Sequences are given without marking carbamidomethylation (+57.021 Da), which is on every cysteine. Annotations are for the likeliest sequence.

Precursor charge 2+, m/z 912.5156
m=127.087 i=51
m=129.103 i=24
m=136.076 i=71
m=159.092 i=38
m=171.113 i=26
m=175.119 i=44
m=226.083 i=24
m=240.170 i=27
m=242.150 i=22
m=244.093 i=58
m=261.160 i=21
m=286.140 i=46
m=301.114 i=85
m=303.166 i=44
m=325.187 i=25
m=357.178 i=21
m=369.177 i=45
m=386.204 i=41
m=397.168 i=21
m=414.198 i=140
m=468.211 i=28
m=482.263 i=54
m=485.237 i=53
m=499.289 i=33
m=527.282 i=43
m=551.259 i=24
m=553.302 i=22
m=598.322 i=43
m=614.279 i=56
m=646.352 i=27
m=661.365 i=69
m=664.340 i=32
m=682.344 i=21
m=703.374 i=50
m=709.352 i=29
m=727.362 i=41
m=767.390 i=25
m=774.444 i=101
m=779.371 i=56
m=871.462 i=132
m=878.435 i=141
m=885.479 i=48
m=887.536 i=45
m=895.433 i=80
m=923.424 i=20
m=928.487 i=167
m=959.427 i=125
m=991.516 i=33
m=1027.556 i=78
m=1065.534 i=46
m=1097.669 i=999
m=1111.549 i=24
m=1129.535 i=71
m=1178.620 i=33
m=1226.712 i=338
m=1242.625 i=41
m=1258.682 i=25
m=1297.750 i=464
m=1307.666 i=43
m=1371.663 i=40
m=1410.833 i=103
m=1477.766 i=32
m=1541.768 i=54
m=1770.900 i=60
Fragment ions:
ion	m/z
y1+	175.119
y6+	661.365
y7+	774.444
y8+	887.536
y10+	1097.669
y11+	1226.712
y12+	1297.750
y13+	1410.833
b2+	171.113
b3+	286.140
b4+	414.198
b5+	527.282
b6+	598.322
b7+	727.362
b4-NH3+	397.168
b7-H2O+	709.352
a4+	386.204
a5+	499.289
int. QL	242.150
int. DQ	244.093
int. GDQ	301.114
int. DQL	357.178
Proposed sequence: IGDQLAEPLLINTALSR
Confidence: near certain
Molecular formula: C80H138N22O26; Precursor error: +0.8 ppm; Backbone bonds with an ion: 10 of 16; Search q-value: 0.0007; Protein: Di/tripeptide transport ATP-binding protein DppF (dppF, A0A0H2ZH52); Protein positions: 110-126; Protein's organism: Pseudomonas aeruginosa; Precursor neutral mass: 1823.017 Da

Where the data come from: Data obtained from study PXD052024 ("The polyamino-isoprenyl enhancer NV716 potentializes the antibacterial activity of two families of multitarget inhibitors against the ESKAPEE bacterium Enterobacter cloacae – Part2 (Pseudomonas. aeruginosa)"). The material is from Pseudomonas aeruginosa BWHPSA046. The sample: strain: PAO1; material: total cell lysate; extract: streptavidin enrichment of desthiobiotin-clicked proteins. Enzymatic digestion was performed using trypsin. The mass spectrometer used for acquisition was Q Exactive Plus. Multiply charged fragments may be listed at their singly charged m/z, since the data were charge-deconvoluted.